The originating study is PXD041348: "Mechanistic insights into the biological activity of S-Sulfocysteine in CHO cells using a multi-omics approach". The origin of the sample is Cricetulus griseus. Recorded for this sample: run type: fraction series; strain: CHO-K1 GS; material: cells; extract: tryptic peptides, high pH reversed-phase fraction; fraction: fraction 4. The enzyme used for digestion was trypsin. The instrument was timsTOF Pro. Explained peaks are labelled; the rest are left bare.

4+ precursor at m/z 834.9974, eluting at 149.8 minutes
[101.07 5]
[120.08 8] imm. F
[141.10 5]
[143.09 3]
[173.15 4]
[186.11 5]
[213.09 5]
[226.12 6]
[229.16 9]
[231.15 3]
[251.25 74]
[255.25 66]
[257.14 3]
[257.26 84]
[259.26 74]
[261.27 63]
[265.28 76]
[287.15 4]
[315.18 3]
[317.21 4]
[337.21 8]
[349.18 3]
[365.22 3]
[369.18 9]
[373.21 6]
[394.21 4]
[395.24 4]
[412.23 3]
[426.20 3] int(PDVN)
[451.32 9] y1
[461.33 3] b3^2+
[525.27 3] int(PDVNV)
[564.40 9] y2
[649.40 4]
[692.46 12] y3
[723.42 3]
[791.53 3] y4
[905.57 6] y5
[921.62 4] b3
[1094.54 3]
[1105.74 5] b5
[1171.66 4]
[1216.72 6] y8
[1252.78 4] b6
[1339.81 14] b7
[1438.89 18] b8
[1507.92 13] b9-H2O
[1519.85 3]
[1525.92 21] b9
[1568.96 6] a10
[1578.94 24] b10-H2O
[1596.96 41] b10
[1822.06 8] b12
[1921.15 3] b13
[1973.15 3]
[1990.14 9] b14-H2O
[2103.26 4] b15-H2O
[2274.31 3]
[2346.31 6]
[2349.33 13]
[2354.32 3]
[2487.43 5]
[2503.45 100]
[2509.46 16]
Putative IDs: {"[TMTpro]-IK[TMTpro]APSFSVSAPQVSIPDVNVQLK[TMTpro]": "very strong"}
PTMs: a TMTpro tag on the N-terminus, a TMTpro tag on K2 and a TMTpro tag on K23; Theoretical neutral mass: 3335.9638 Da; Error: -1.0 ppm; Backbone bonds with an ion: 15 of 22; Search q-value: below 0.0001; Precursor neutral mass: 3335.960 Da; Stretches of unproven order: I1-A3, P4-S5, P11-Q12, S14-I15, P16-V18